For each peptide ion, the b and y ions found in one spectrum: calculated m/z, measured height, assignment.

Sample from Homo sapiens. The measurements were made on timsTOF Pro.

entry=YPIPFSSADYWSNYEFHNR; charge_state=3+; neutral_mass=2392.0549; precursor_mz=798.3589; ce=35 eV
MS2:
    261.123[71] b2
    289.162[42] y2
    374.207[100] b3
    426.221[72] y3
    433.201[74] y6^2
    471.260[54] b4
    490.223[98] y7^2
    533.739[68] y8^2
    573.289[66] y4
    618.329[39] b5
    626.778[20] y9^2
    702.332[82] y5
    705.361[9] b6
    708.310[47] y10^2
    792.393[58] b7
    844.858[77] y13^2
    865.395[53] y6
    888.374[54] y14^2
    978.457[74] b9
    979.438[54] y7
    1010.435[38] y16^2
    1066.470[80] y8
    1066.977[61] y17^2
    1141.520[10] b10
    1252.549[41] y9
    1327.599[20] b11

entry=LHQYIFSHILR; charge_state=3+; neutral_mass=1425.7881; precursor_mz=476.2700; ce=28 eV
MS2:
    251.150[62] b2
    269.677[44] y4^2
    288.203[41] y2
    313.193[26] y5^2
    379.209[27] b3
    386.727[26] y6^2
    401.287[63] y3
    443.269[40] y7^2
    513.761[35] b8^2
    524.801[25] y8^2
    538.346[39] y4
    542.272[34] b4
    588.830[32] y9^2
    625.378[100] y5
    655.356[9] b5
    657.359[52] y10^2
    772.446[51] y6
    885.531[36] y7
    1048.594[11] y8
    1176.652[15] y9

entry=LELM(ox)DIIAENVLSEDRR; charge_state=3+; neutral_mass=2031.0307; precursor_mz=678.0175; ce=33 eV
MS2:
    243.134[63] b2
    331.220[59] y2
    356.218[36] b3
    388.206[58] y6^2
    437.741[14] y7^2
    446.247[18] y3
    494.762[46] y8^2
    503.253[5] b4
    559.283[47] y9^2
    575.290[8] y4
    594.802[38] y10^2
    618.280[15] b5
    651.344[89] y11^2
    662.322[29] y5
    707.886[79] y12^2
    731.364[13] b6
    765.400[45] y13^2
    838.917[100] y14^2
    844.448[16] b7
    895.459[78] y15^2
    915.486[45] b8
    959.981[38] y16^2
    988.517[20] y8
    1257.640[6] b11

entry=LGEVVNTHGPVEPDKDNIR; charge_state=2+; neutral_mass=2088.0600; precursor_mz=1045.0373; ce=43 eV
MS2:
    399.224[85] b4
    402.246[14] y3
    498.292[66] b5
    517.273[80] y4
    645.368[100] y5
    850.442[85] b8
    857.448[95] y7
    907.463[35] b9
    986.490[58] y8
    1103.584[53] b11
    1182.611[30] y10
    1232.627[54] b12
    1239.633[38] y11
    1376.692[58] y12
    1444.707[53] b14

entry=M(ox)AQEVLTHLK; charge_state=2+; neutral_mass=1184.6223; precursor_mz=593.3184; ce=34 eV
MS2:
    219.080[12] b2
    260.197[47] y2
    347.138[19] b3
    397.256[62] y3
    476.181[35] b4
    498.303[47] y4
    575.249[35] b5
    611.388[100] y5
    688.333[20] b6
    710.456[54] y6
    789.381[3] b7
    839.499[67] y7
    926.440[7] b8
    967.557[31] y8
    1038.594[17] y9
    1039.524[10] b9

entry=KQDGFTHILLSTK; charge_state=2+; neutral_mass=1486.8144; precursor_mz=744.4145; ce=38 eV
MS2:
    248.160[40] y2
    257.161[69] b2
    335.193[100] y3
    372.188[96] b3
    448.277[85] y4
    561.361[98] y5
    576.278[29] b5
    674.445[98] y6
    677.325[44] b6
    811.504[42] y7
    814.384[52] b7
    912.551[48] y8
    927.468[39] b8
    1040.552[38] b9
    1059.620[42] y9
    1116.641[59] y10
    1153.636[19] b10
    1231.668[80] y11
    1240.668[28] b11
    1341.716[39] b12
    1359.727[43] y12

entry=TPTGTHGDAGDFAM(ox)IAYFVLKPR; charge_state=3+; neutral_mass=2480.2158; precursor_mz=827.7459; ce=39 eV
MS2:
    272.172[56] y2
    306.713[26] y5^2
    357.177[12] b4
    380.247[20] y6^2
    400.267[41] y3
    461.779[24] y7^2
    497.298[24] y8^2
    505.712[29] b11^2
    513.351[21] y4
    553.840[30] y9^2
    579.247[27] b12^2
    612.419[29] y5
    614.765[100] b13^2
    627.357[27] y10^2
    652.305[5] b7
    662.876[30] y11^2
    688.283[91] b14^2
    736.410[20] y12^2
    759.488[36] y6
    767.332[10] b8
    780.343[33] b16^2
    838.369[15] b9
    895.390[11] b10
    922.551[17] y7
    984.943[20] b19^2
    993.588[51] y8
    1010.417[17] b11
    1012.507[15] y18^2
    1091.541[17] y20^2
    1106.672[21] y9
    1142.065[10] y21^2
    1190.591[24] y22^2
    1228.523[5] b13
    1375.558[16] b14

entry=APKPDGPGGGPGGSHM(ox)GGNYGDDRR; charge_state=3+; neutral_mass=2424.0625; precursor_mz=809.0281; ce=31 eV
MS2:
    505.226[80] y9^2
    509.272[73] b5
    566.293[38] b6
    720.367[15] b8
    958.906[100] y20^2
    990.419[57] b22^2
    1009.445[24] y9
    1016.420[58] y21^2
    1064.946[86] y22^2
    1128.994[58] y23^2